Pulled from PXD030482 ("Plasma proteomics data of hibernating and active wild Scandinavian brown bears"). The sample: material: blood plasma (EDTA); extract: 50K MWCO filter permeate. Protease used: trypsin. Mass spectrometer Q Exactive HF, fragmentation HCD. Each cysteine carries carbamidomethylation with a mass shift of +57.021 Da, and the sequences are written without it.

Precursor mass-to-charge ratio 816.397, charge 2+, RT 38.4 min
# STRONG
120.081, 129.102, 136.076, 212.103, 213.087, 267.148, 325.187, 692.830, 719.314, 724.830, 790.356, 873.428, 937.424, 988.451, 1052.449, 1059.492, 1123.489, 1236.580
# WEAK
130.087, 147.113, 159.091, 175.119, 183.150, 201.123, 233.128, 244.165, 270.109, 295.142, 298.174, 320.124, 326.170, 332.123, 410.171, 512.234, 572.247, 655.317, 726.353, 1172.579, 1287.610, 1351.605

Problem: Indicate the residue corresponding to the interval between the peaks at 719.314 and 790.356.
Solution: The separation is 71.042, consistent with alanine (A) at residue mass 71.037.

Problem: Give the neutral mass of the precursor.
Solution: A neutral mass of 1630.779 Da follows from (m/z − 1.00728) × 2.

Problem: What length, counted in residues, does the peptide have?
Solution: Its length is 14 residues.

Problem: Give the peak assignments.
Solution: 175.119 (y1); 572.247 (y4); 719.314 (y5); 790.356 (y6); 937.424 (y7); 1052.449 (y8); 1123.489 (y9); 1236.580 (y10); 655.317 (y5-CH4SO); 726.353 (y6-CH4SO); 873.428 (y7-CH4SO); 988.451 (y8-CH4SO); 1059.492 (y9-CH4SO); 1172.579 (y10-CH4SO); 325.187 (int(PNL)); 120.081 (immonium F); 136.076 (immonium Y)

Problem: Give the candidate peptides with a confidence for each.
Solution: IAPNLADFAFSM[+15.9949]YR 0.99

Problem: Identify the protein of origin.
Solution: Serpin family A member 1 (SERPINA1, A0A452RLL8, Ursus americanus), residues 53 to 66 (not unique: other genes encoding it, 2).

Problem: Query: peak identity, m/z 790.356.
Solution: Peak at m/z 790.356, assigned y6: the last 6 residues (AFSMYR), charge 1+.

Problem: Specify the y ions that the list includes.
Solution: y1, y4, y5, y6, y7, y8, y9 and y10.

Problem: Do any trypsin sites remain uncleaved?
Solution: No missed sites.